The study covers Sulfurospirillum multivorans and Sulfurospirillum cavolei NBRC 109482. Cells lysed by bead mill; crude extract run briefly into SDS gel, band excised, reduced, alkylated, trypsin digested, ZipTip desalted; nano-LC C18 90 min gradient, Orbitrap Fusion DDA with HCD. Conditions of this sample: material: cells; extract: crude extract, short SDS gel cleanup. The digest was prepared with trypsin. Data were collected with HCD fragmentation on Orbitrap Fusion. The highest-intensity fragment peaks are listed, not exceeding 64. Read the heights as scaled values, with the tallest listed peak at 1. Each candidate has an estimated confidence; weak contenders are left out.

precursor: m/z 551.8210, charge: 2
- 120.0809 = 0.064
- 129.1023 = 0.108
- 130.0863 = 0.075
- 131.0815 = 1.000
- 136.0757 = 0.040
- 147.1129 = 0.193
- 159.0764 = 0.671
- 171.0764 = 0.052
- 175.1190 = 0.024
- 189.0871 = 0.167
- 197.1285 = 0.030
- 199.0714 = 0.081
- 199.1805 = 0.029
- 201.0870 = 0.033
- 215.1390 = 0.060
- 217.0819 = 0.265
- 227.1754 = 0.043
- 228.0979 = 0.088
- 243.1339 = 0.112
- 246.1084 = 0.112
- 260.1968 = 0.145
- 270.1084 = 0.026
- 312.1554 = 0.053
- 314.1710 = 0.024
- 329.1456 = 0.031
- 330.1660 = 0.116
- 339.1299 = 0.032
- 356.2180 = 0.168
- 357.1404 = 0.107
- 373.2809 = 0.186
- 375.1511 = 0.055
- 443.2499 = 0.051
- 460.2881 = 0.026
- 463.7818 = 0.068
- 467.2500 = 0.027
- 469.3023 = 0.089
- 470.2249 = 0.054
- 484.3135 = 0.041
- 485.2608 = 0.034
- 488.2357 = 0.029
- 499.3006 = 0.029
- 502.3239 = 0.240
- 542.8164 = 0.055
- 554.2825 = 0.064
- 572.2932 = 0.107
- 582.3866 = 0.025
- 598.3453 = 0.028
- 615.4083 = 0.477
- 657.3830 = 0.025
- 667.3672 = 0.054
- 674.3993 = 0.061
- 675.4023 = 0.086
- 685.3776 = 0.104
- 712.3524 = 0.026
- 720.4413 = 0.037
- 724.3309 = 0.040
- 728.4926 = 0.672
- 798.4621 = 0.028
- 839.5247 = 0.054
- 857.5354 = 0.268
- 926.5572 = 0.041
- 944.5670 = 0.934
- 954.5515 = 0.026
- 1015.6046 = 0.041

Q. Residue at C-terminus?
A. The residue is lysine (K).

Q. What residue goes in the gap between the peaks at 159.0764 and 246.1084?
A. The gap is 87.0320, which matches serine (S), residue mass 87.0320.

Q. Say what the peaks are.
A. y_1-18 129.1023; y_1-17 130.0863; a_2 131.0815; y_1 147.1129; b_2 159.0764; SE-28 internal 189.0871; SE-18 internal 199.0714; LL-28 internal 199.1805; EL-28 internal 215.1390; SE internal 217.0819; LL internal 227.1754; b_3-18 228.0979; EL internal 243.1339; b_3 246.1084; y_2 260.1968; SEL-18 internal 312.1554; SEL internal 330.1660; ELL internal 356.2180; b_4-18 357.1404; y_3 373.2809; b_4 375.1511; SELL internal 443.2499; y_8-18^2+ 463.7818; LLEL internal 469.3023; b_5-18 470.2249; y_4-18 484.3135; ELLE internal 485.2608; b_5 488.2357; y_9-18^2+ 499.3006; y_4 502.3239; precursor-18^2+ 542.8164; y_5 615.4083; b_7-18 712.3524; y_6 728.4926; y_7-18 839.5247; y_7 857.5354; y_8-18 926.5572; y_8 944.5670; y_9 1015.6046

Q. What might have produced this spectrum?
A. SASELLELLK
Conf.: confident
Also possible: none close

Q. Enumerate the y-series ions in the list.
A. y1, y2, y3, y4, y5, y6, y7, y8 and y9.

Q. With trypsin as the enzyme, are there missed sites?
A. No missed sites.